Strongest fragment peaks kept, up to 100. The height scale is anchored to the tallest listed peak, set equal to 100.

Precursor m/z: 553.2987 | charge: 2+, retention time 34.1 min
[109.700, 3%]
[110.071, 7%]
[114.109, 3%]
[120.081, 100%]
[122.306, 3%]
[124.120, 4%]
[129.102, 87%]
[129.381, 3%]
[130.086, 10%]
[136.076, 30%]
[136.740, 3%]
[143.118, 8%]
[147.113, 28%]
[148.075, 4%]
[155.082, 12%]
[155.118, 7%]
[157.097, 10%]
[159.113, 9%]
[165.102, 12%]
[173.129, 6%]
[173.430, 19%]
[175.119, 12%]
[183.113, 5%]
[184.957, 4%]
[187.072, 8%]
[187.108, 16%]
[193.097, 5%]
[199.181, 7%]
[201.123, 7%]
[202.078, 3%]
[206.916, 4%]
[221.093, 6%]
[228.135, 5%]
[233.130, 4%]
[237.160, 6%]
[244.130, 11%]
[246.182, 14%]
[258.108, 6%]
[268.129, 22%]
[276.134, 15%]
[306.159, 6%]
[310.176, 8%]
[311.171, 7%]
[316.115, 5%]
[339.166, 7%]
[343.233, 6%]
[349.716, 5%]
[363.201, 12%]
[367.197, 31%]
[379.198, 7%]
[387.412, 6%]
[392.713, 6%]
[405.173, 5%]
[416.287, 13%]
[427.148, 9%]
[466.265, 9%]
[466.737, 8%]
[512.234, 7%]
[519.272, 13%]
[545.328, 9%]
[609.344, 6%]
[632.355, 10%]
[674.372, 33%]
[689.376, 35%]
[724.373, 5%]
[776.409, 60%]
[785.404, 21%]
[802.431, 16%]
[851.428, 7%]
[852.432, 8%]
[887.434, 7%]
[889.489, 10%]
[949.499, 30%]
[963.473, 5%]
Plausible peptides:
  GVFQEEGIVK (secure, 99%)
Molecular formula: C50H80N12O16
Calculated monoisotopic mass: 1104.5815 Da
Precursor error: +1.2 ppm
Neutral mass: 1104.583 Da
Order not fixed by the main ion series: G1-V2, G7-I8
Annotated peaks: F immonium = 120.08; a2 = 129.10; y6 = 674.37; y8 = 949.50; y1 = 147.11; y7-NH3 = 785.40; y7 = 802.43; y2 = 246.18; y4 = 416.29; b2 = 157.10; y1-NH3 = 130.09; y5 = 545.33; y8-NH3 2+ = 466.74; y7-H2O 2+ = 392.71; int. EEG = 316.12

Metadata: Proteolytic enzyme: trypsin. Instrument and fragmentation method: Orbitrap Fusion, HCD.